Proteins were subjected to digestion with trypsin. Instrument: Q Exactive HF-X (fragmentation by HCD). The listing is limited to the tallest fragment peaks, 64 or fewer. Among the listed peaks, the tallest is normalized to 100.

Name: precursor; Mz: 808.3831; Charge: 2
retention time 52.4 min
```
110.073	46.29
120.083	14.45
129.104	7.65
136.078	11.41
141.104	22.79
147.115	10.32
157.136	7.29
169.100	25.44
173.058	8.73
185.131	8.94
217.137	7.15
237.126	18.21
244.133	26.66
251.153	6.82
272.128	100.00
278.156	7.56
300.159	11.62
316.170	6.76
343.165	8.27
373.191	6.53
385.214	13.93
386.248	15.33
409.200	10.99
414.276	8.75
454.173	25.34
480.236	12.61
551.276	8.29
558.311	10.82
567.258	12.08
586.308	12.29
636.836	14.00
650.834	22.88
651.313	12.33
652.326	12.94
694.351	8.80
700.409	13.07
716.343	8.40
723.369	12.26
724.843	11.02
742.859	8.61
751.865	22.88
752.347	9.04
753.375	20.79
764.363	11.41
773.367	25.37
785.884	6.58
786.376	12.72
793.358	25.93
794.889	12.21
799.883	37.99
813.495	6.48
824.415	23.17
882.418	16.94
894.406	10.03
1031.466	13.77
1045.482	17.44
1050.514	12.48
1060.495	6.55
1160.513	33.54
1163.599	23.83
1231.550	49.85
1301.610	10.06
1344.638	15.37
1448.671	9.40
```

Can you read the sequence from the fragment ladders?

The precursor ion at m/z 808.3831 carries charge 2+, so its neutral mass is 1614.752 Da.

y series, read from the C-terminus, starting from water plus a proton (19.018):
y1 147.115: +128.097 = K
y2 278.156: +131.041 = M
y3 409.200: +131.044 = M
y4 480.236: +71.036 = A
y5 551.276: +71.040 = A
y6 652.326: +101.050 = T
y7 753.375: +101.049 = T
y8 882.418: +129.043 = E
y9 1045.482: +163.064 = Y
y10 1160.513: +115.031 = D
y11 1231.550: +71.037 = A
y12 1344.638: +113.088 = L/I
Intact peptide (MH+) less the final y ion: 271.12 = a mass that would fit D + R

With a proton (1.007) as the starting point, the b ladder from the N-terminus reads:
b2 173.058: +172.051 = a mass that would fit D + G
b3 272.128: +99.070 = V
b4 385.214: +113.086 = L/I

Sequence with mass gaps: <172.051>VLADYETTAAMMK. I and L are not distinguished.

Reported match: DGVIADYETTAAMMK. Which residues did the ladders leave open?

Gap 172.051 -> DG (172.048)
Total: 1614.727 Da calculated, 1614.752 Da from the precursor.

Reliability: firm, 99%
Assigned peaks: y1 = 147.115, y2 = 278.156, y3 = 409.200, y4 = 480.236, y5 = 551.276, y6 = 652.326, y7 = 753.375, y8 = 882.418, y9 = 1045.482, y10 = 1160.513, y11 = 1231.550, y12 = 1344.638, b2 = 173.058, b3 = 272.128, b4 = 385.214, y1-H2O = 129.104, a3 = 244.133, internal IAD = 300.159, Y immonium = 136.078